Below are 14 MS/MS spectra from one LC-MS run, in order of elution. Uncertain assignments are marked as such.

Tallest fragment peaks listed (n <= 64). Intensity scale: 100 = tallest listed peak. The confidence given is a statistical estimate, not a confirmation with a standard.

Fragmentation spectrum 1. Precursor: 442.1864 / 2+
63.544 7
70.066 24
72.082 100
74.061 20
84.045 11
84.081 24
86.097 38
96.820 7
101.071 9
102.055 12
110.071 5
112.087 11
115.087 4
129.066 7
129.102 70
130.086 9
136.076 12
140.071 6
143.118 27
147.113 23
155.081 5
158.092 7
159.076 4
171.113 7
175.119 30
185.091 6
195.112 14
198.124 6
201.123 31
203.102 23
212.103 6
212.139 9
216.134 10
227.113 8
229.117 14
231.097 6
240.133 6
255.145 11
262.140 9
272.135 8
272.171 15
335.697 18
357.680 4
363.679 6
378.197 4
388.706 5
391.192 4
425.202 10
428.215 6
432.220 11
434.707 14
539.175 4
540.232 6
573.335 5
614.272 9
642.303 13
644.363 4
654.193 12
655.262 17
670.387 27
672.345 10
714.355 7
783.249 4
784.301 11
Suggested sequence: VEDDYN(deam)K (0.95)
What each peak is: V immonium (72.082); y1-H2O (129.102); a2 (201.123); K-NH3 immonium (84.081); y1 (147.113); y5 (655.262); b2 (229.117); Y immonium (136.076); E immonium (102.055); y6 (784.301); E-H2O immonium (84.045); y3 (425.202); y2 (262.140); y1-NH3 (130.086); y4 (540.232)

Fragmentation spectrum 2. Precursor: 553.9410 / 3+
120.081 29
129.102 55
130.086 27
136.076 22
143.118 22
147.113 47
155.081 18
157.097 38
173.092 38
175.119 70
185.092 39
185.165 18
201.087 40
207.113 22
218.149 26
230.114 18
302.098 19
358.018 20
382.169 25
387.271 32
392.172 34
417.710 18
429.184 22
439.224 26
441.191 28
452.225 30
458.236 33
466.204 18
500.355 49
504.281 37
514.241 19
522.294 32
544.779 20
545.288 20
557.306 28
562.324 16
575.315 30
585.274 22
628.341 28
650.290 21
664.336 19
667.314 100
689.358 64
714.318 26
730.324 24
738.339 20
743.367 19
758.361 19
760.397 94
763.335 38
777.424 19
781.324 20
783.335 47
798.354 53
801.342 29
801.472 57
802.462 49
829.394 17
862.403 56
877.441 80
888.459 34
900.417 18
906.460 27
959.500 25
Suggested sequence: (cam)-GRDQAESVANASLER (0.30) / GRD(cam)QAESVANASLER (0.25)
The doubt is over which residue is modified.
What each peak is, taking the likeliest candidate: y7 (760.397); y1 (175.119); y6 (689.358); b7-H2O (783.335); y4 (504.281); b7-H2O^2+ (392.172); y5 (575.315); b7 (801.342); y5-H2O (557.306); b6 (714.318); b5 (585.274); b4 (514.241); y7-NH3 (743.367); b8 (900.417)

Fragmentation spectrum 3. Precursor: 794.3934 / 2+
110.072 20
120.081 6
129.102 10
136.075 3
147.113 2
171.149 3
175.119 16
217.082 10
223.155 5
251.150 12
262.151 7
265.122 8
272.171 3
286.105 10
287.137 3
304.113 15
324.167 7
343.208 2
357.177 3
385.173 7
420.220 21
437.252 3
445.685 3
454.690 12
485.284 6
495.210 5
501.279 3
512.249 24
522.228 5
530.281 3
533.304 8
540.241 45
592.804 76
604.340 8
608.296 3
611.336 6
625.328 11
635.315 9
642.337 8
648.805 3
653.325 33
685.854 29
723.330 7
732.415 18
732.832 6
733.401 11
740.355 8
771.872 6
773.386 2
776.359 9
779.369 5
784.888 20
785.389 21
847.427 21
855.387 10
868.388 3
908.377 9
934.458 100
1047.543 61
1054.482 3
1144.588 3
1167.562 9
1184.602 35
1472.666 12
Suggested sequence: TDSVHLSDQAISASR at M+1 (0.99)
What each peak is: y9 (934.458); y11^2+ (592.804); y10 (1047.543); b5 (540.241); y11 (1184.602); b6 (653.325); y13^2+ (685.854); a5 (512.249); y4 (420.220); prec-H2O^2+ 13C (785.389); y8 (847.427); H immonium (110.072); prec-H2O^2+ (784.888); y1 (175.119); b3 (304.113); int(HL) (251.150); a6 (625.328); b3-H2O (286.105); b8 (855.387); b2 (217.082); b11 (1167.562); b6-H2O (635.315); y12^2+ (642.337); b7 (740.355); y6 (604.340); y5 (533.304); y2 (262.151); b4-H2O (385.173); int(SVH) (324.167); int(HL-CO) (223.155); b5-H2O (522.228); b10 (1054.482); int(SVHL) (437.252)

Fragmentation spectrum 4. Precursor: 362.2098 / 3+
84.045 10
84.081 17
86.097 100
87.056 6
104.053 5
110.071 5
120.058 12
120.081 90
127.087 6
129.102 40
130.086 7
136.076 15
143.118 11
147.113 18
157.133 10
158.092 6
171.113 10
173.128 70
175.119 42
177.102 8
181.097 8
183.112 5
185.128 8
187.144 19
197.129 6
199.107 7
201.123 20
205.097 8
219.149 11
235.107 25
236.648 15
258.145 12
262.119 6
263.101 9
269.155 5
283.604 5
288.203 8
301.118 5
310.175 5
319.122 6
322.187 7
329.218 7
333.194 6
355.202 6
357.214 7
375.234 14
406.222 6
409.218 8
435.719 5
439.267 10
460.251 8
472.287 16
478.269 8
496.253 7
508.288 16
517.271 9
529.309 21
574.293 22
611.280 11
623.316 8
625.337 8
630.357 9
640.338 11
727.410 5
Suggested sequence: SLGVPTGPTVR at M+1 (0.99)
What each peak is: L/I immonium (86.097); a2 (173.128); y1 (175.119); y5 (529.309); b2 (201.123); y4 (472.287); y4^2+ (236.648); y3 (375.234); b3 (258.145); y6 (630.357); b4 (357.214); a4 (329.218); y1-NH3 (158.092); y7-H2O^2+ (355.202); y7 (727.410); b2-H2O (183.112)

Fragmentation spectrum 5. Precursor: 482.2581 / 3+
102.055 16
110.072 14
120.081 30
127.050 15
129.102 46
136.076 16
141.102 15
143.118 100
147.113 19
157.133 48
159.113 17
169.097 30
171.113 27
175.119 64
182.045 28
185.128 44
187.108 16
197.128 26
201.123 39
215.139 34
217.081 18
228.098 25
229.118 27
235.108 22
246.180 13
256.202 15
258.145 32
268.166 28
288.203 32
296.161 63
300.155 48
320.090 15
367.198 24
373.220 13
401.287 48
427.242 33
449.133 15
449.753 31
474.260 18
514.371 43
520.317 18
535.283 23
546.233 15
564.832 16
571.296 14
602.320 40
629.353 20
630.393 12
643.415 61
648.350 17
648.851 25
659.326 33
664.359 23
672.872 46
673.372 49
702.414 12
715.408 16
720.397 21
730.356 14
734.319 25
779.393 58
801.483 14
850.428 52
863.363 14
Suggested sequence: KEQC(cam)LALGT(fo)QLR (0.40)
What each peak is: y1 (175.119); y5 (602.320); b5 (659.326); b2 (258.145); y2 (288.203); E immonium (102.055); y6 (715.408); b4 (546.233); b6 (730.356)

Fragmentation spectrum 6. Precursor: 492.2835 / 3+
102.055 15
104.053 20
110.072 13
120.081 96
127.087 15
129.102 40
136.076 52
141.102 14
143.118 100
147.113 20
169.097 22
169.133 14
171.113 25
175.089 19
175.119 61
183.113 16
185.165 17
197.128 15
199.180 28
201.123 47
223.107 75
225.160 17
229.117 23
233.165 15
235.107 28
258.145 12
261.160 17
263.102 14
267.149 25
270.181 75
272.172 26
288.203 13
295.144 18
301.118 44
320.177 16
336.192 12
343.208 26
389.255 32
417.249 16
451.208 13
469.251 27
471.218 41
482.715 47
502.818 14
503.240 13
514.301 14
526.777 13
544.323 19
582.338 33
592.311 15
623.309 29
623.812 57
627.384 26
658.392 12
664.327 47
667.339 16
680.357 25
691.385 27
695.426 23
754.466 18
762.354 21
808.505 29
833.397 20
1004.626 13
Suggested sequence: (cam)-LGDQPVLLIGHQK (0.55) / LGD(cam)QPVLLIGHQK (0.15)
The doubt is over which residue is modified.
What each peak is, taking the likeliest candidate: a1 (143.118); b4 (471.218); y1-H2O (129.102); y5 (582.338); y7 (808.505); y4 (469.251); b1 (171.113); y6 (695.426); y1 (147.113); b6 (667.339); y9^2+ (502.818); y9 (1004.626); H immonium (110.072); y2-NH3 (258.145)

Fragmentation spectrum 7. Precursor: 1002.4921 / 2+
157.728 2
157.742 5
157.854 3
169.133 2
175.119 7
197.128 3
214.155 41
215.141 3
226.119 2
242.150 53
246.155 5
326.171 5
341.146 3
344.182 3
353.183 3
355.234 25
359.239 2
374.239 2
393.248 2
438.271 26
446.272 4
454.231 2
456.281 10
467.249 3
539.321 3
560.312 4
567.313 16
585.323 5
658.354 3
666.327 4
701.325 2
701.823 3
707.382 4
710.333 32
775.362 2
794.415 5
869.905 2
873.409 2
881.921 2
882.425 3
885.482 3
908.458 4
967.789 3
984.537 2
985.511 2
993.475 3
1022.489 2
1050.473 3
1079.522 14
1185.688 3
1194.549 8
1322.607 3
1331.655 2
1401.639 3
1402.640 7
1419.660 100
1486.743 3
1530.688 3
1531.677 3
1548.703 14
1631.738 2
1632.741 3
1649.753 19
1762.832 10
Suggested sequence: (cam)-ALLTEPQDGNNSFNSLAR (0.70)
What each peak is: y13 (1419.660); b2 (242.150); a2 (214.155); y13^2+ (710.333); b4-H2O (438.271); b3 (355.234); y15 (1649.753); b5-H2O (567.313); y10 (1079.522); y14 (1548.703); b4 (456.281); y16 (1762.832); y11 (1194.549); y1 (175.119); y13-NH3 (1402.640); y7 (794.415); y2 (246.155); int(LTE-H2O) (326.171); b5 (585.323); y5 (560.312); y8 (908.458); y4 (446.272); y6 (707.382); y13-NH3^2+ (701.823); int(PQD) (341.146); y14-NH3 (1531.677); y12 (1322.607); y15-H2O 13C (1632.741); y16^2+ 13C (882.425); y14-H2O (1530.688); y13-H2O (1401.639); int(LTE) (344.182); int(PQ) (226.119); y13-H2O^2+ (701.325); y16^2+ (881.921); y16-NH3^2+ (873.409); y3 (359.239); y15-H2O (1631.738)

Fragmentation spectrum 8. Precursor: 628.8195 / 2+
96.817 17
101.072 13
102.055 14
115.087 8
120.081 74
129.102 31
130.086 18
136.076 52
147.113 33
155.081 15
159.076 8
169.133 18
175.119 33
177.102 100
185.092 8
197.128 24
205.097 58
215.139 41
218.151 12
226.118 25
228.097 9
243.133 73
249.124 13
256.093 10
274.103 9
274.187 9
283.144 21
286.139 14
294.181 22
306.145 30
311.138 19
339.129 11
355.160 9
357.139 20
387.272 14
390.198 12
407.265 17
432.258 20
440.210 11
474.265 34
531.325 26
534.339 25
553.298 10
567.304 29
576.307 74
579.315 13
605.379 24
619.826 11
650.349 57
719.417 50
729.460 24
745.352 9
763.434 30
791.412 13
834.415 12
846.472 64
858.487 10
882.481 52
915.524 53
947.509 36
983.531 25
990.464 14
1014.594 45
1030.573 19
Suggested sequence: N(deam)GTTYNAFLVR (0.98)
What each peak is: F immonium (120.081); y7 (882.481); Y immonium (136.076); y6 (719.417); y1 (175.119); y8 (983.531); y4 (534.339); y5 (605.379); b4-H2O (357.139); y3 (387.272); b3-H2O (256.093); y2 (274.187); b3 (274.103)

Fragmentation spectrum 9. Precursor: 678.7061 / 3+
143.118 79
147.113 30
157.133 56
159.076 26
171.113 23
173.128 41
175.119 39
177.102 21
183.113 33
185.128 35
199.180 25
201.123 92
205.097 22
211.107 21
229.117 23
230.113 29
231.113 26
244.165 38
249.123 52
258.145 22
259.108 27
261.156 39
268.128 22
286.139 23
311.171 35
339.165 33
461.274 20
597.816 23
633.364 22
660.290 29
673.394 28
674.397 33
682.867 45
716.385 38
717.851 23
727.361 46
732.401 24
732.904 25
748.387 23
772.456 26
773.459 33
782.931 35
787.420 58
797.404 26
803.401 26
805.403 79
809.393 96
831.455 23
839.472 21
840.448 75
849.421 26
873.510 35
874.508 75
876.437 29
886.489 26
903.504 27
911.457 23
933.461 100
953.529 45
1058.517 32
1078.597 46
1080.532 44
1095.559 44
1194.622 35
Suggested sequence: EVGALTVGIVTK(cam)PFGFEGR (0.75)
What each peak is: y7 (809.393); a2 (201.123); y12^2+ (682.867); y9 (1095.559); y1 (175.119); y14^2+ (782.931); y10 (1194.622); b4-H2O (339.165); y17^2+ (903.504); y13^2+ 13C (732.904); y13^2+ (732.401); b3 (286.139); y10^2+ (597.816); b2 (229.117); b3-H2O (268.128); a3 (258.145); y15^2+ (839.472); b2-H2O (211.107)

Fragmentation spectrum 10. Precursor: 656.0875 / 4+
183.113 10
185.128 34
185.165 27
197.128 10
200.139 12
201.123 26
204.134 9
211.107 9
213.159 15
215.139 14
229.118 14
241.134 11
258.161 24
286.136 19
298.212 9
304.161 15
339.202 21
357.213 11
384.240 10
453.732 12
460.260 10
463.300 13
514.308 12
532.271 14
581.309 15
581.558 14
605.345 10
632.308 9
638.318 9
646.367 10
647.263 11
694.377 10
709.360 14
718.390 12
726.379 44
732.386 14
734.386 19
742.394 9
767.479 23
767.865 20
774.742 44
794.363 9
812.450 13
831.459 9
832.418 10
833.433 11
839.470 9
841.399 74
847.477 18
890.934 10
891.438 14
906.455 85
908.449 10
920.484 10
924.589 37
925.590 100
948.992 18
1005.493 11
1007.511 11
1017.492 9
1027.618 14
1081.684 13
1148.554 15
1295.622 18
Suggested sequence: VIEAGANAIVSGSGVFNQPDYAEAIK at M+1 (0.90)
What each peak is: y8 (906.455); b8 (726.379); a2 (185.165); y11 (1295.622); b2 (213.159); y10 (1148.554); y17^2+ (891.438); y8^2+ (453.732); int(IVSG) (357.213); int(PDYAEA) (647.263); y6 (694.377); b9 (839.470); b7-NH3 (638.318); y9-NH3 (1017.492)

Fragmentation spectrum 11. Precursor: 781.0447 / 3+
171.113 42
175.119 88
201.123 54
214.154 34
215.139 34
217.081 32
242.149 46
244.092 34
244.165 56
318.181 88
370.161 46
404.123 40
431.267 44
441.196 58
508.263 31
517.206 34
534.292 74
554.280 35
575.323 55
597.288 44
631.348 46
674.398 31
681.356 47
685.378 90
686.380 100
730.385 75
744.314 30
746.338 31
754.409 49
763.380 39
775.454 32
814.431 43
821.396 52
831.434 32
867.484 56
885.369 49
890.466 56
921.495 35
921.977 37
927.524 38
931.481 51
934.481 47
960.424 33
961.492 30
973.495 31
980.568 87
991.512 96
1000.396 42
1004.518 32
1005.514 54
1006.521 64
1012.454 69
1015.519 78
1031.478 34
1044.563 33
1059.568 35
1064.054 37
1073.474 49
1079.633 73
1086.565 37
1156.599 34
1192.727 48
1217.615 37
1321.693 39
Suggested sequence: LSTDNDQGELYLTDTVAM(ox)LPK at M+1 (0.75) / LSTDN(deam)DQGELYLTDTVAM(ox)LPK (0.10)
A deamidated peptide is hard to tell from a heavier isotope of the unmodified one.
What each peak is, taking the likeliest candidate: y9 (991.512); y8 (890.466); y2 (244.165); y5 (575.323); b2 (201.123); b10 (1073.474); y9-H2O (973.495); y6 (674.398)

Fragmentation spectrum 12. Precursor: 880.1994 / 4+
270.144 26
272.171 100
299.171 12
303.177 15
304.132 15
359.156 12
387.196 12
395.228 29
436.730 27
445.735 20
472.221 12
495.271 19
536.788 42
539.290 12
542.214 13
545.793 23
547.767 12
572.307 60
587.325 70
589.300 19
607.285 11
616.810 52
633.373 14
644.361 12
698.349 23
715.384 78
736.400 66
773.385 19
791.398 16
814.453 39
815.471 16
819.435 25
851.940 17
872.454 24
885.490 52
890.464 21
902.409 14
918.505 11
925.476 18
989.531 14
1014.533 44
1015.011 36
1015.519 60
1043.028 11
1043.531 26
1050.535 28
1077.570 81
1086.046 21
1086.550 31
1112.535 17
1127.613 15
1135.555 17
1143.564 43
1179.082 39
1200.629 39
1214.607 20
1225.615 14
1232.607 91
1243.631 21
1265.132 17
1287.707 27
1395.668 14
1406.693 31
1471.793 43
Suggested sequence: M(ox)K(fo)SVVTTVVTAADAAGRFPSQNDLEAVQGNIQR (0.50) / M(ox)KS(fo)VVTTVVTAADAAGRFPSQNDLEAVQGNIQR (0.35) / (fo)-M(ox)KSVVTTVVTAADAAGRFPSQNDLEAVQGNIQR (0.05)
The doubt is over which residue is modified.
What each peak is, taking the likeliest candidate: y6 (715.384); y5 (587.325); b11-H2O^2+ (572.307); y18^2+ 13C (1015.519); y8 (885.490); y9 (1014.533); y21^2+ (1143.564); b10-H2O^2+ (536.788); y22^2+ (1179.082); y7 (814.453); y18^2+ (1015.011); y20^2+ 13C (1086.550); y19^2+ (1050.535); b8-H2O^2+ (436.730); b8-H2O (872.454); b10^2+ (545.793); y20^2+ (1086.046); b8 (890.464); b8^2+ (445.735); y23^2+ (1214.607); b7-H2O (773.385); b5 (589.300); b9^2+ (495.271); b18^2+ (925.476); y24^2+ (1265.132); b17^2+ (851.940); b7 (791.398); y2 (303.177); y10 (1127.613); b2 (304.132); b9 (989.531); y11-NH3 (1225.615); int(AVQ) (299.171); b4-H2O (472.221); int(TAAD) (359.156); b7-H2O^2+ (387.196)

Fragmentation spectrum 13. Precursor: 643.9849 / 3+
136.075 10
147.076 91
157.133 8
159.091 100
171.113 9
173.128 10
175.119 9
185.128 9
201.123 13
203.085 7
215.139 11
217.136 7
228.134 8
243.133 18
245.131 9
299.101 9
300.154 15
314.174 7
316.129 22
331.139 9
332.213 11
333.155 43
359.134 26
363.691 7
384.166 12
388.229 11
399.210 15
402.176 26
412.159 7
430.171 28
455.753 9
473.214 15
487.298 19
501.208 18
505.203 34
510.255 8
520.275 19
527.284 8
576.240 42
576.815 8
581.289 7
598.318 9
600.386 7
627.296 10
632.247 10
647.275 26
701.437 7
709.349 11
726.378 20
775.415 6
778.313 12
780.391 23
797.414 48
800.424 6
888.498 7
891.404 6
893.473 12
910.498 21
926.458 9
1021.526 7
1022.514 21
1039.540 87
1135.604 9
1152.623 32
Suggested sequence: LGELNAQALELMAAN(deam)GWQ (0.95)
What each peak is: W immonium (159.091); y1 (147.076); b10 (1039.540); b8 (797.414); y2 (333.155); y5 (576.240); y4 (505.203); b11 (1152.623); int(AN(deam)GW) (430.171); y6 (647.275); int(N(deam)GW) (359.134); b8-NH3 (780.391); y2-NH3 (316.129); b9 (910.498); b10-NH3 (1022.514); b7 (726.378); int(EL) (243.133); b3 (300.154); y7 (778.313); b9-NH3 (893.473); int(EL-CO) (215.139); b7-NH3 (709.349); b6 (598.318); b11-NH3 (1135.604); int(LM) (245.131); int(AL) (185.128); b2 (171.113); b5 (527.284); b5-NH3 (510.255); int(AL-CO) (157.133); int(LN) (228.134); int(LM-CO) (217.136); b6-NH3 (581.289); b10-H2O (1021.526); int(MA) (203.085); y8 (891.404)

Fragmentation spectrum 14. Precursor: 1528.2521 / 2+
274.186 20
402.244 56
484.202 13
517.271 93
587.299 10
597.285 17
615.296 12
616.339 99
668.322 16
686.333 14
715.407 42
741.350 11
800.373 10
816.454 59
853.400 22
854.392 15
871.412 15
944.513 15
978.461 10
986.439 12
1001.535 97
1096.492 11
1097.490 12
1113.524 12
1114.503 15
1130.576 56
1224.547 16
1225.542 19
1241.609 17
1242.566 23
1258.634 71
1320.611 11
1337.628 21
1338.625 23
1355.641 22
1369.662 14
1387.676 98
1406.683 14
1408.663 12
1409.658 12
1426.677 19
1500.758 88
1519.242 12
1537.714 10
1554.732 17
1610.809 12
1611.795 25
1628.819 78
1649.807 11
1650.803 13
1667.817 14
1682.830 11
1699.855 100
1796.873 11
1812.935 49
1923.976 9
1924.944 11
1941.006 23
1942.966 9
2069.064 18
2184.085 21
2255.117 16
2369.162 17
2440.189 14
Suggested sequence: EISN(deam)GIANADQQLAQLEQEGQTVVDQVR at M+1 (0.90)
What each peak is: y15 (1699.855); y5 (616.339); y12 (1387.676); y9 (1001.535); y4 (517.271); y13 (1500.758); y14 (1628.819); y11 (1258.634); y7 (816.454); y3 (402.244); y10 (1130.576); y16 (1812.935); y6 (715.407); y14-NH3 (1611.795); b13-H2O 13C (1338.625); b12 (1242.566); y17 (1941.006); b13 (1355.641); b9-H2O (853.400); b13-H2O (1337.628); y19 (2184.085); y2 (274.186); b12-H2O 13C (1225.542); b14 (1426.677); y18 (2069.064); b15 (1554.732); y21 (2369.162); y11-NH3 (1241.609); b6-H2O (597.285); y20 (2255.117); b12-H2O (1224.547); b7-H2O (668.322); b9 (871.412); b11 (1114.503); b9-NH3 (854.392); y8 (944.513); y22 (2440.189); b16 (1667.817); b7 (686.333); y26^2+ (1406.683); y12-H2O (1369.662); b5-H2O (484.202); b16-NH3 (1650.803); b10 (986.439); prec-NH3^2+ (1519.242); y14-H2O (1610.809); b14-NH3 (1409.658); b6 (615.296); b14-H2O (1408.663); b11-H2O 13C (1097.490); y15-NH3 (1682.830); b17 (1796.873); b16-H2O (1649.807); b11-H2O (1096.492); a6 (587.299); b8 (800.373); b15-NH3 (1537.714); y17-NH3 (1923.976)

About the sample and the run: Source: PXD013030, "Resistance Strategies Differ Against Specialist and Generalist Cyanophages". Recorded for this sample: organism: Synechococcus; treatment: uninfected. Digestion enzyme: trypsin. Fragmentation by HCD; spectra measured on Q Exactive.